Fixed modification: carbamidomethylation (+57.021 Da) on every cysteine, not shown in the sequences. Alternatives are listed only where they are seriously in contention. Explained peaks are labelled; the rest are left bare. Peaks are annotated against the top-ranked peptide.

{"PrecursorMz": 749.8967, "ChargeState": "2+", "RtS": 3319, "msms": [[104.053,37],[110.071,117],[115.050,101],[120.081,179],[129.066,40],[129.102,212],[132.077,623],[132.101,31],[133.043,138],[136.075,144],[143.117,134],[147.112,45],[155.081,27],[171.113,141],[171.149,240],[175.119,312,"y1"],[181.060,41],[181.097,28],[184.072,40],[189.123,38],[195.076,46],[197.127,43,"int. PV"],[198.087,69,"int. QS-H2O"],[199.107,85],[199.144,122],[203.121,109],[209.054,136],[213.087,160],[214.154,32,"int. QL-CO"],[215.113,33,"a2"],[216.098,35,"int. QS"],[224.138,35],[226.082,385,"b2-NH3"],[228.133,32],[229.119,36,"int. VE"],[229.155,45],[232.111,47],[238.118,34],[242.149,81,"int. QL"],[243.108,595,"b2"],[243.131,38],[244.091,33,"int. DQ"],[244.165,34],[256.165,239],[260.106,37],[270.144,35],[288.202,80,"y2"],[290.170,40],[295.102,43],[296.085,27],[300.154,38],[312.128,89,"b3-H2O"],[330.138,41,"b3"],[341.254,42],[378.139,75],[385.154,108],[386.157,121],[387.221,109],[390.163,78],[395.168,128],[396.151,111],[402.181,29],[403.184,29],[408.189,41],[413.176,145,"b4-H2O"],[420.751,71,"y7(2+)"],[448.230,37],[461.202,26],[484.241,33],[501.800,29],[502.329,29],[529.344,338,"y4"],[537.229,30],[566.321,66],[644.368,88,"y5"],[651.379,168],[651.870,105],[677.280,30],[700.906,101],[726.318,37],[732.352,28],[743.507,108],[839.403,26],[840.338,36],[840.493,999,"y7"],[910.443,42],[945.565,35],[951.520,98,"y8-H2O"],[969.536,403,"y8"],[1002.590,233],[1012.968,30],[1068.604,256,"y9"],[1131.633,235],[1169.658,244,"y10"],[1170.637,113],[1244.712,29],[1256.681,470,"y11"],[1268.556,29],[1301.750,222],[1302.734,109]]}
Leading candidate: NQSTVEPVDQLLR - 99%
PTMs: none
Calculated monoisotopic mass: 1497.7787 Da
Share of listed intensity explained: 43%
Cleavages seen: 9 of 12
Source protein: Growth arrest-specific protein 7 (GAS7, O60861)
Protein positions: 437-449
Precursor neutral mass: 1497.779 Da
Probable co-eluting peptide: VVGLEGSDKLTILR, 2+, precursor 750.44. Ions: b2 199.144, b3 256.165, y6 743.507, y8 945.565, y9 1002.590, y10 1131.633, y11 1244.712

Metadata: The origin of the sample is Homo sapiens. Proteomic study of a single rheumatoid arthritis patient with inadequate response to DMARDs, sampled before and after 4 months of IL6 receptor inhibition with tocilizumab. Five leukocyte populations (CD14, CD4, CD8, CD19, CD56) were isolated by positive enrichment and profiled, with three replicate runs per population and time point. Conditions of this sample: clinical group: rheumatoid arthritis; material: CD14+ monocytes; treatment: tocilizumab; time: 4 months; method: LC-MS/MS Q Exactive. Fragmentation method: HCD.